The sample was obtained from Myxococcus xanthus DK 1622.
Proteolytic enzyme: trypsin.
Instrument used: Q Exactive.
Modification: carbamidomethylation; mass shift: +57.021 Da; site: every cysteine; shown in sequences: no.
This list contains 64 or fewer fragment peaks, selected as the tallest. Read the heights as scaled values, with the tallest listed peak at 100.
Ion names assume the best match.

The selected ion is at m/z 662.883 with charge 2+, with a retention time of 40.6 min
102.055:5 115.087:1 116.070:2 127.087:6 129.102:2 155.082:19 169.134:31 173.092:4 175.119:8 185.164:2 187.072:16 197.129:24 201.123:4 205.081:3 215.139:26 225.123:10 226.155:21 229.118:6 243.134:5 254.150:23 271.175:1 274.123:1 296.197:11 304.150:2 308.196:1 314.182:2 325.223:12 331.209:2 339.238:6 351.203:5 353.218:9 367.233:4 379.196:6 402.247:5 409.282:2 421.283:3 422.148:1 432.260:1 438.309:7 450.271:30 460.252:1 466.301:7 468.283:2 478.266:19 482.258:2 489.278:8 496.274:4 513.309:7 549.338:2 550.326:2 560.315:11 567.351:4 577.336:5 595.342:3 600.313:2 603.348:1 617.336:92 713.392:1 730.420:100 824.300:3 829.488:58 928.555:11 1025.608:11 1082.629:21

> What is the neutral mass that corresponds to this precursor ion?
The value is 1323.751 Da, the product of (m/z − 1.00728) and 2.

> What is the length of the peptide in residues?
Its length is 14 residues.

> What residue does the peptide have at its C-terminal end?
Arginine, symbol R.

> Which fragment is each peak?
102.055 (a1) | 127.087 (int. GP-28) | 155.082 (int. GP) | 169.134 (int. PV-28) | 175.119 (y1) | 197.129 (int. PV) | 215.139 (a2) | 225.123 (b2-18) | 243.134 (b2) | 254.150 (int. GPV) | 296.197 (int. PVV) | 314.182 (y3-17) | 331.209 (y3) | 353.218 (int. GPVV) | 367.233 (int. LGPV) | 379.196 (b4-18) | 402.247 (y4) | 409.282 (int. PVVL) | 466.301 (int. PVVLG) | 468.283 (a5) | 478.266 (b5-18) | 489.278 (y5) | 496.274 (b5) | 513.309 (y11^2) | 560.315 (y6) | 567.351 (a6) | 577.336 (b6-18) | 595.342 (b6) | 600.313 (y7-17) | 617.336 (y7) | 713.392 (y8-17) | 730.420 (y8) | 829.488 (y9) | 928.555 (y10) | 1025.608 (y11) | 1082.629 (y12)

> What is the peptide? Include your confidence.
ELGPVVLGASAGVR (very high)

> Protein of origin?
OmpA domain protein (MXAN_6246, Q1CYZ8), residues 205 to 218.

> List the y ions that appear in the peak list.
y1, y3, y4, y5, y6, y7, y8, y9, y10, y11 and y12.

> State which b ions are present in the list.
b2, b5 and b6.

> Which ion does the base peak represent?
Peak at m/z 730.420, assigned y8: the last 8 residues (LGASAGVR), charge 1+.